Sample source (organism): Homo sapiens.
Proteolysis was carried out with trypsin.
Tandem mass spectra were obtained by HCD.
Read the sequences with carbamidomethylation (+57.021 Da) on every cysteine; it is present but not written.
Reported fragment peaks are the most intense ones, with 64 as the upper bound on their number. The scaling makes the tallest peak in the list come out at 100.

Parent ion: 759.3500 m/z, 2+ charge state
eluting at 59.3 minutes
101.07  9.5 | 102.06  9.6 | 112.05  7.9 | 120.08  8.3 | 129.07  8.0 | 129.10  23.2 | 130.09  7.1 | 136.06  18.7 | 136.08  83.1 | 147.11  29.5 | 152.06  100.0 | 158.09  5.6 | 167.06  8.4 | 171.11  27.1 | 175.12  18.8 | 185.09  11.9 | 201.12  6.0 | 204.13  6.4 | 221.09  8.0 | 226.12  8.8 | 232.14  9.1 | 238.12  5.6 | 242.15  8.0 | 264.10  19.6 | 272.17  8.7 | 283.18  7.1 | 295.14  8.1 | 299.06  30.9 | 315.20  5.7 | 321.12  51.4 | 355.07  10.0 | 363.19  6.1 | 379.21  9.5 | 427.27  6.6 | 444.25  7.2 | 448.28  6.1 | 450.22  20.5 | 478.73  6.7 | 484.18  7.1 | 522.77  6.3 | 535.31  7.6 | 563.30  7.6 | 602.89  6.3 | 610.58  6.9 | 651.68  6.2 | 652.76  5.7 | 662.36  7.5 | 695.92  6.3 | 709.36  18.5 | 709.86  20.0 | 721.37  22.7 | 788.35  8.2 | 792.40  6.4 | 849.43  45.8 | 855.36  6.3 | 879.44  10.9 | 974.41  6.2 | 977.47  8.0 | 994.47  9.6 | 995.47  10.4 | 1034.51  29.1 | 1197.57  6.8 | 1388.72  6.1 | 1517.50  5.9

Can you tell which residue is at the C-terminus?
Lysine, i.e. K.

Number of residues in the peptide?
15 residues long.

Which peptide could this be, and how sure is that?
[Carbamyl]-GYGYGQGAGTLSTDK (confidence 0.99)

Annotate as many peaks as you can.
- Y immonium, 136.08
- b(3), 321.12
- y(9), 849.43
- y(1), 147.11
- y(11), 1034.51
- y(1)-H2O, 129.10
- y(7), 721.37
- y(4), 450.22
- b(2), 264.10
- Q immonium, 101.07
- y(5), 563.30
- y(1)-NH3, 130.09
- b(4), 484.18
- y(12), 1197.57
- y(8), 792.40
- y(3), 363.19

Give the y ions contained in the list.
y1, y3, y4, y5, y7, y8, y9, y11 and y12.

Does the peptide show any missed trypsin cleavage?
No missed cleavages.

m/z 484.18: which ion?
m/z 484.18 is due to b(4), that is, the first 4 residues (GYGY), charge 1+.

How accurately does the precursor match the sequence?
A theoretical m/z of 759.3470 puts the error at +4.0 ppm.